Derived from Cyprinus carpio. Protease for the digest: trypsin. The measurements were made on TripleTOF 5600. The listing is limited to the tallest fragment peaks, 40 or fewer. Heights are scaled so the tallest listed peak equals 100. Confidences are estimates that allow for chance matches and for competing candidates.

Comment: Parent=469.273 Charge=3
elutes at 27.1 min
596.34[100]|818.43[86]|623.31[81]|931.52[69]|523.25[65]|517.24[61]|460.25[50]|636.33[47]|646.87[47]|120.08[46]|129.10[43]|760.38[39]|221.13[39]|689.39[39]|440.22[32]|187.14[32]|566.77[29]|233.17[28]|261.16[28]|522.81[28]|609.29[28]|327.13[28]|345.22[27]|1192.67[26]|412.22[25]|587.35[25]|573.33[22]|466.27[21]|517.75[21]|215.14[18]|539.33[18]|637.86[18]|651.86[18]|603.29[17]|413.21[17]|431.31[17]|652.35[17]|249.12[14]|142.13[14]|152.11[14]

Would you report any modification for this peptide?
None.

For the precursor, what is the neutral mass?
Result 1404.797 Da; calc: (m/z − 1.00728) × 3.

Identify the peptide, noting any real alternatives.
{"LTFLIEEEKRK": 0.99}

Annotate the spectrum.
F immonium	120.08
y1-H2O	129.10
y2++	152.11
a2	187.14
b2	215.14
y3	431.31
y7++	466.27
y8++	522.81
y9++	596.34
y10-H2O++	637.86
y10++	646.87
y5	689.39
y6	818.43
y7	931.52

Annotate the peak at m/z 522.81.
m/z 522.81: y8++, the last 8 residues (LIEEEKRK), charge 2+.

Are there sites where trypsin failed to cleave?
Yes: after K9 and R10 (2 in all).

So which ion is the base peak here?
For m/z 596.34, the assignment is y9++: the last 9 residues (FLIEEEKRK), charge 2+.